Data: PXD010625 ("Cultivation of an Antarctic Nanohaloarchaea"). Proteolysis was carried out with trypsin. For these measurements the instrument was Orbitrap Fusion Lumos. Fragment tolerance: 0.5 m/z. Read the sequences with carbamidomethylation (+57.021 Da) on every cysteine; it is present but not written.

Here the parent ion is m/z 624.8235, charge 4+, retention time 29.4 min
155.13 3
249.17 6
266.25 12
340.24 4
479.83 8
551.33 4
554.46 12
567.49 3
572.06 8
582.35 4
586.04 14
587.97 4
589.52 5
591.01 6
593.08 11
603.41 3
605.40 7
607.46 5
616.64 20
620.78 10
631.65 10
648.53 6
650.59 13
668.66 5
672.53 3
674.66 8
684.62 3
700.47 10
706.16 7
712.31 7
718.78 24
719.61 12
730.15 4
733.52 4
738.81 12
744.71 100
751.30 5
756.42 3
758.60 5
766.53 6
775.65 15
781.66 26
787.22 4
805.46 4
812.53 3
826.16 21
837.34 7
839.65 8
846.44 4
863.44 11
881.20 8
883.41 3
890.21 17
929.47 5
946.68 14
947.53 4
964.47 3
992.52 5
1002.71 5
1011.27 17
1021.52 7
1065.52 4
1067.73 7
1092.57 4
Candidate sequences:
1. HQPLELQTLHDVYRPDAPPNR (confidence 0.99)
Monoisotopic mass: 2495.2670 Da | Error: -0.8 ppm | Intensity explained: 53% | Measured neutral mass: 2495.265 Da | Order not fixed by the main ion series: H1-Q2, P3-L4, V12-R14, P15-D16, A17-R21
Ion assignments:
744.71 → y19^3
718.78 → y12^2 or b6
826.16 → y14^2
1011.27 → y17^2
890.21 → y15^2
775.65 → y13^2
946.68 → y16^2
650.59 → y11^2
554.46 → y5
266.25 → b2
593.08 → y10^2
700.47 → b6-H2O
631.65 → y16^3
620.78 → parent-H2O^4
479.83 → y12^3
605.40 → b5
766.53 → y7
249.17 → b2-NH3
846.44 → b7